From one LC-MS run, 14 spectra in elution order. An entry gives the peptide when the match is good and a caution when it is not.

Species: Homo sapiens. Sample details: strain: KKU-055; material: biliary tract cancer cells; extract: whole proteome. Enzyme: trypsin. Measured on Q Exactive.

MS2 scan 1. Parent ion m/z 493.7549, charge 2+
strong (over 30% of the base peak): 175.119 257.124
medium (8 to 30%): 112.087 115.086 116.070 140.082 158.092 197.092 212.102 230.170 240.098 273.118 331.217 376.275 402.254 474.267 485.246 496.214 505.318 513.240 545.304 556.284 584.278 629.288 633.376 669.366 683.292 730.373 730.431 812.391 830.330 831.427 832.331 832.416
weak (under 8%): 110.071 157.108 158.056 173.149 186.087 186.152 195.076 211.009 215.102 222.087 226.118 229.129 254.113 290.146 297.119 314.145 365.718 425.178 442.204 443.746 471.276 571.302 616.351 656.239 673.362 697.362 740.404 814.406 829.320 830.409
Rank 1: no peptide assigned

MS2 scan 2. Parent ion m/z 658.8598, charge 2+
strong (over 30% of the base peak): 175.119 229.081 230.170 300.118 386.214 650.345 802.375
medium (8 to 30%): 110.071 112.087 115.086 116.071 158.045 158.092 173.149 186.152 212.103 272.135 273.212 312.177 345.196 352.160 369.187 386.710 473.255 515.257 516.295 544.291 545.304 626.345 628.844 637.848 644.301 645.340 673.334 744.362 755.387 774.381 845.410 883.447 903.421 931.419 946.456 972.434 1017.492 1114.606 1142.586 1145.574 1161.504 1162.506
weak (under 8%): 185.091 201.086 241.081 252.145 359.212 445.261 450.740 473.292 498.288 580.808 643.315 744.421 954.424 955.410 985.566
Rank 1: [+229.1629]-ERQEQLER
Confidence: 50%
Lower-ranked matches: something else (50%)
Interpreted peaks: 112.087 = imm R-NH3, 158.092 = y1-NH3, 175.119 = y1, 230.170 = tag ion, 359.212 = b1, 386.710 = b4++, 450.740 = b5++, 498.288 = b2-NH3, 545.304 = y4, 626.345 = b3-NH3, 650.345 = prec-NH3++, 755.387 = b4-NH3, 883.447 = b5-NH3
Further peaks fit a co-eluting peptide: [+229.1629]-DQAEEEPNR, charge 2, m/z 658.82; its peaks: 386.214 = y3, 473.255 = b2, 515.257 = y4, 544.291 = b3, 644.301 = y5, 673.334 = b4, 802.375 = b5, 931.419 = b6, 972.434 = y8

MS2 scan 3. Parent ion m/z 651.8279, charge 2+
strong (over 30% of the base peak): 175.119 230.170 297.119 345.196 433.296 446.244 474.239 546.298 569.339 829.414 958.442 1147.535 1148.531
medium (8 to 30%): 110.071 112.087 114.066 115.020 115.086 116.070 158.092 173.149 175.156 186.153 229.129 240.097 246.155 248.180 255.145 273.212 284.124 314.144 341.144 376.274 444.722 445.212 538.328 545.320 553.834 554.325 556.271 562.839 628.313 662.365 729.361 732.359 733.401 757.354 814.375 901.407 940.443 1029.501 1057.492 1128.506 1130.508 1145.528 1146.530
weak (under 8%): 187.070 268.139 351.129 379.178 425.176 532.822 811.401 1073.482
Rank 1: [+229.1629]-DEPGEGSGVAR
Confidence: 99%
Mods: a TMT 6/10/11-plex tag on the N-terminus
Interpreted peaks: 112.087 = imm R-NH3, 158.092 = y1-NH3, 175.119 = y1, 187.070 = int(GE), 229.129 = y2-NH3, 230.170 = tag ion, 246.155 = y2, 284.124 = int(EPG), 341.144 = int(PGEG), 345.196 = b1, 446.244 = a2, 474.239 = b2, 546.298 = y6, 628.313 = b4, 729.361 = a5, 732.359 = y8, 757.354 = b5, 811.401 = y9-H2O, 814.375 = b6, 829.414 = y9, 901.407 = b7, 940.443 = y10-H2O, 1029.501 = a9, 1057.492 = b9

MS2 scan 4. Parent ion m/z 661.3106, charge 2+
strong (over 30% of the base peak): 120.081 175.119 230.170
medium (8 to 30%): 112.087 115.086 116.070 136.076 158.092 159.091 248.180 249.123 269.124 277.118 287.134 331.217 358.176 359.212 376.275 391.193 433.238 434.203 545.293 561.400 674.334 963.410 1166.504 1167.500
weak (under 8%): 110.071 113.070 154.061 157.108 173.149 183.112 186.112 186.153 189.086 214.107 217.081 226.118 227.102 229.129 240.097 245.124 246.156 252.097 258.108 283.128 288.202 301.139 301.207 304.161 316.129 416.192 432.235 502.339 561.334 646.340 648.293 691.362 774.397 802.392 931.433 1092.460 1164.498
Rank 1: [+229.1629]-EWEQESER
Confidence: 90%
Mods: a TMT 6/10/11-plex tag on the N-terminus
Interpreted peaks: 112.087 = imm R-NH3, 157.108 = y1-H2O, 158.092 = y1-NH3, 159.091 = imm W, 175.119 = y1, 230.170 = tag ion, 287.134 = y2-NH3, 304.161 = y2, 331.217 = a1, 359.212 = b1, 391.193 = y3, 545.293 = b2, 646.340 = a3, 648.293 = y5, 674.334 = b3, 774.397 = a4, 802.392 = b4, 931.433 = b5, 963.410 = y7

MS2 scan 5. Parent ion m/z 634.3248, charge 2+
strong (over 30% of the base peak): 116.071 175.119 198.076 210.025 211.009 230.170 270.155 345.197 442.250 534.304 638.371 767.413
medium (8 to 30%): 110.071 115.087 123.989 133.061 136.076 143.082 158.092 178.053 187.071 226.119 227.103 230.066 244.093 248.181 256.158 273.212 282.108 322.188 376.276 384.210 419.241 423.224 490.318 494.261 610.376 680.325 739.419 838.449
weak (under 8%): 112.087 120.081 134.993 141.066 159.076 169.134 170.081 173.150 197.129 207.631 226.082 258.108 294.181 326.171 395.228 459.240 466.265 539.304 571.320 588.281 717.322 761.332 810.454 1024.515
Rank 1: [+229.1629]-DPPVEAADQP
Confidence: 90%
Mods: a TMT 6/10/11-plex tag on the N-terminus
Interpreted peaks: 116.071 = y1, 226.119 = y2-H2O, 227.103 = y2-NH3, 230.170 = tag ion, 258.108 = int(AAD), 294.181 = int(PPV), 326.171 = int(PVE), 345.197 = b1, 423.224 = int(PPVE), 442.250 = b2, 494.261 = int(PPVEA), 539.304 = b3, 610.376 = a4, 638.371 = b4, 739.419 = a5, 767.413 = b5, 810.454 = a6, 838.449 = b6, 1024.515 = b8

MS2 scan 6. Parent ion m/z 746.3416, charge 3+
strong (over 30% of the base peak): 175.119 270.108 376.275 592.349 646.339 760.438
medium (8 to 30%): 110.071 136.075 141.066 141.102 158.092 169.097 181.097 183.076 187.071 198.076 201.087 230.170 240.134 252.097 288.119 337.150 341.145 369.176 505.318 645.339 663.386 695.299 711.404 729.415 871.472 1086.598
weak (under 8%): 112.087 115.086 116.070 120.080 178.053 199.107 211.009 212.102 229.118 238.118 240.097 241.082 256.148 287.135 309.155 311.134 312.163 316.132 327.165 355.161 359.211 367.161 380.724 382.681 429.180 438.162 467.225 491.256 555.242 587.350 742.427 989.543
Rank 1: [+42.0106]-SASAPAAEGEGT[+79.9663]PTQPASEK[+229.1629]
Confidence: 85%
Lower-ranked matches: something else (15%)
Mods: acetylation on the N-terminus, phosphorylation on T12 and a TMT 6/10/11-plex tag on K20
Interpreted peaks: 141.102 = int(AP-CO), 169.097 = int(AP), 181.097 = int(PT-H2O), 183.076 = b2-H2O, 187.071 = int(EG), 199.107 = int(PT), 201.087 = b2, 230.170 = tag ion, 240.134 = int(APA), 270.108 = b3-H2O, 288.119 = b3, 309.155 = int(PTQ-H2O), 327.165 = int(PTQ), 341.145 = b4-H2O, 369.176 = int(PAAE), 376.275 = y1, 380.724 = y5++, 505.318 = y2, 555.242 = int(PAAEGE), 592.349 = y3, 663.386 = y4, 742.427 = y5-H2O, 760.438 = y5, 871.472 = y6-NH3, 989.543 = y7, 1086.598 = y8

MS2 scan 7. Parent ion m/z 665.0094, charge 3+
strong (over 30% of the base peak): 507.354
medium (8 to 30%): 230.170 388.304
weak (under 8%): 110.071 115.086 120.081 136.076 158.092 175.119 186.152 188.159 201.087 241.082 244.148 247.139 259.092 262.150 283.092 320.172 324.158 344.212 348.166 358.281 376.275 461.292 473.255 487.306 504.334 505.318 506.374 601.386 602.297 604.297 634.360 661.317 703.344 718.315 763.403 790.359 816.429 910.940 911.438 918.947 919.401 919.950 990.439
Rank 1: [+229.1629]-NEETLREEEEEK[+229.1629]
Confidence: 90%
Mods: a TMT 6/10/11-plex tag on the N-terminus and a TMT 6/10/11-plex tag on K12
Interpreted peaks: 230.170 = tag ion, 344.212 = b1, 376.275 = y1, 473.255 = b2, 487.306 = y2-H2O, 505.318 = y2, 602.297 = b3, 634.360 = y3, 703.344 = b4, 763.403 = y4, 816.429 = b5

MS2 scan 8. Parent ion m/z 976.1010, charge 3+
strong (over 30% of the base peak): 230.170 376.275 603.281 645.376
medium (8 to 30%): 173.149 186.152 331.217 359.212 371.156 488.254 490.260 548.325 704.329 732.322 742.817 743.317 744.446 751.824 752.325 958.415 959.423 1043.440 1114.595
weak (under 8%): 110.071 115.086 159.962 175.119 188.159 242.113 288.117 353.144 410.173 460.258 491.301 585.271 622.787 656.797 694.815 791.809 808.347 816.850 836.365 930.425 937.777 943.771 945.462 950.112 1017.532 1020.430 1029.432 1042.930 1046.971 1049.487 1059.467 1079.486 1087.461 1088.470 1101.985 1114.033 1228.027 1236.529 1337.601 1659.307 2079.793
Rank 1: [+229.1629]-EEDEPEERS[+79.9663]GDETPGSEVPGDK[+229.1629]
Confidence: 90%
Lower-ranked matches: [+229.1629]-EEDEPEERSGDET[+79.9663]PGSEVPGDK[+229.1629] (5%)
Localization is not certain.
Mods: a TMT 6/10/11-plex tag on the N-terminus, phosphorylation on S9 and a TMT 6/10/11-plex tag on K22
Interpreted peaks for the leading candidate: 230.170 = tag ion, 242.113 = int(PGS), 331.217 = a1, 359.212 = b1, 371.156 = int(PGSE), 376.275 = y1, 460.258 = a2, 488.254 = b2, 491.301 = y2, 548.325 = y3, 585.271 = b3-H2O, 603.281 = b3, 645.376 = y4, 656.797 = b9-H3PO4++, 704.329 = a4, 732.322 = b4, 742.817 = b11-H3PO4++, 743.317 = b11-H3PO4++ iso1, 744.446 = y5, 791.809 = b11++, 930.425 = a6, 958.415 = b6, 959.423 = b6 iso1, 1017.532 = y8, 1042.930 = b17-H3PO4++, 1059.467 = a7, 1087.461 = b7, 1114.595 = y9

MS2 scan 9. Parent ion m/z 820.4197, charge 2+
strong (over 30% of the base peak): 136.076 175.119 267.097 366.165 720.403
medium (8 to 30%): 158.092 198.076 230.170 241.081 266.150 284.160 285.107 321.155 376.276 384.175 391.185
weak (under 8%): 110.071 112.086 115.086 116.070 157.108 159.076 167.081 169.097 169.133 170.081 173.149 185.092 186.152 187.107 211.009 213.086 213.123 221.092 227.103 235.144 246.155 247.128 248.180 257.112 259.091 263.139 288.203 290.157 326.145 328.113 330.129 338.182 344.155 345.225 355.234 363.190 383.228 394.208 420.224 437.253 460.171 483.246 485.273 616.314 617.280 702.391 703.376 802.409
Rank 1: no confident match

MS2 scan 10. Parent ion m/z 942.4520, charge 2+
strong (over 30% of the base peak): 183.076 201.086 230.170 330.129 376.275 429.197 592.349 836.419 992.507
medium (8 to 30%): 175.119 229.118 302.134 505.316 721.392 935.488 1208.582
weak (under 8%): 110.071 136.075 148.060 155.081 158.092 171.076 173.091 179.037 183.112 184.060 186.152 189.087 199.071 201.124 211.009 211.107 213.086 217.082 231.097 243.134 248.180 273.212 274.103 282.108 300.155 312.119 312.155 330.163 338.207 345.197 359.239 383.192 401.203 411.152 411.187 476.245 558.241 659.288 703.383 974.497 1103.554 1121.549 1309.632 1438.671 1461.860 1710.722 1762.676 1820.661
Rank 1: not identified

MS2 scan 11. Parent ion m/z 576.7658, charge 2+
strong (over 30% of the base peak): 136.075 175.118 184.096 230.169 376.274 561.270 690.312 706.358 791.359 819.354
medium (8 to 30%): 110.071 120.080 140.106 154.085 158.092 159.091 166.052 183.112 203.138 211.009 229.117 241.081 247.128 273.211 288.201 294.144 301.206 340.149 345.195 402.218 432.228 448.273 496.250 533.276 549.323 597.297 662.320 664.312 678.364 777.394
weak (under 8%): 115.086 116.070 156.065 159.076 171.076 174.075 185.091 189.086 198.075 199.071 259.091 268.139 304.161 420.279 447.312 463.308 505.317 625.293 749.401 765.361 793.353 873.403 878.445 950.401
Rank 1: [+229.1629]-DSEEEMLA
Confidence: 60%
Lower-ranked matches: something else (40%)
Interpreted peaks: 203.138 = y2, 230.169 = tag ion, 345.195 = b1, 432.228 = b2, 533.276 = a3, 561.270 = b3, 662.320 = a4, 690.312 = b4, 791.359 = a5, 819.354 = b5, 950.401 = b6

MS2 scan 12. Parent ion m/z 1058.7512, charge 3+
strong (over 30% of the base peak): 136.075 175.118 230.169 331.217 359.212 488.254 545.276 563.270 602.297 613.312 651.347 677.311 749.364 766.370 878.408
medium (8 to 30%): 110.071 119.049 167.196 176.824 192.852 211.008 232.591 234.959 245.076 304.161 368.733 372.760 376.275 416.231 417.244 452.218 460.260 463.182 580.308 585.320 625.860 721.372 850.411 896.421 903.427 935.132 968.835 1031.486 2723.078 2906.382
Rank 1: [+229.1629]-EGM[+15.9949]NPS[+79.9663]YDEYADSDEDQHDAYLER
Confidence: 60%
Lower-ranked matches: [+229.1629]-EGM[+15.9949]NPSY[+79.9663]DEYADSDEDQHDAYLER (20%); [+229.1629]-EGM[+15.9949]NPSYDEYADS[+79.9663]DEDQHDAYLER (10%); [+229.1629]-EGM[+15.9949]NPSYDEY[+79.9663]ADSDEDQHDAYLER (10%)
Localization is not certain.
Interpreted peaks for the leading candidate: 110.071 = imm H, 136.075 = imm Y, 175.118 = y1, 230.169 = tag ion, 245.076 = int(DE), 304.161 = y2, 331.217 = a1, 359.212 = b1, 416.231 = b2, 417.244 = y3, 452.218 = y7++, 563.270 = b3, 580.308 = y4, 613.312 = b4-CH4SO, 651.347 = y5, 677.311 = b4, 766.370 = y6, 903.427 = y7, 1031.486 = y8

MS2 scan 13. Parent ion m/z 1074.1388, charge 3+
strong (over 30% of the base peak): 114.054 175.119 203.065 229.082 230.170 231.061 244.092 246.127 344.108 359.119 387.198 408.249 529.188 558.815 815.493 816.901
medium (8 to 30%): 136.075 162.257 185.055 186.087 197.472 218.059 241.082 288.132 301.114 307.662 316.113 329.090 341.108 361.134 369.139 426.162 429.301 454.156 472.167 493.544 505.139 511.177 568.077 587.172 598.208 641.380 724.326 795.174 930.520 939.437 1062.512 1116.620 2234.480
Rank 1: [+42.0106]-ADDQGC[+57.0215]IEEQGVEDSANEDSVDAK[+229.1629]PDR
Confidence: 90%
Mods: acetylation on the N-terminus, carbamidomethylation on C6 and a TMT 6/10/11-plex tag on K24
Interpreted peaks: 114.054 = b1, 175.119 = y1, 185.055 = int(DS-H2O), 186.087 = int(QG), 203.065 = int(DS), 218.059 = int(GC[+57.0215]), 229.082 = b2, 230.170 = tag ion, 231.061 = int(DD), 244.092 = int(DQ), 301.114 = int(DQG), 316.113 = a3, 344.108 = b3, 359.119 = int(DDQ), 387.198 = y3, 408.249 = y5++, 429.301 = int(AK[+229.1629]), 454.156 = b4-H2O, 472.167 = b4, 511.177 = b5-H2O, 529.188 = b5, 558.815 = y8++, 641.380 = int(DAK[+229.1629]P), 815.493 = y5, 816.901 = y13++, 930.520 = y6, 1116.620 = y8

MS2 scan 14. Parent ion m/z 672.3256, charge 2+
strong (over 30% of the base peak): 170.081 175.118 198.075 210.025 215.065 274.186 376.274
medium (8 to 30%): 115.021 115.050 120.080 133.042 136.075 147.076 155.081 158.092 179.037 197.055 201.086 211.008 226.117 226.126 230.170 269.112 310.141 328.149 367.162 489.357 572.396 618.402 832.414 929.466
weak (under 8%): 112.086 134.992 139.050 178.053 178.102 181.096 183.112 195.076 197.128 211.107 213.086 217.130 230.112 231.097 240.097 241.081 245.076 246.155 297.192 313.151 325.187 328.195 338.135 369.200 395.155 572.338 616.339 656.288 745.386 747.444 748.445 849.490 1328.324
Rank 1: not identified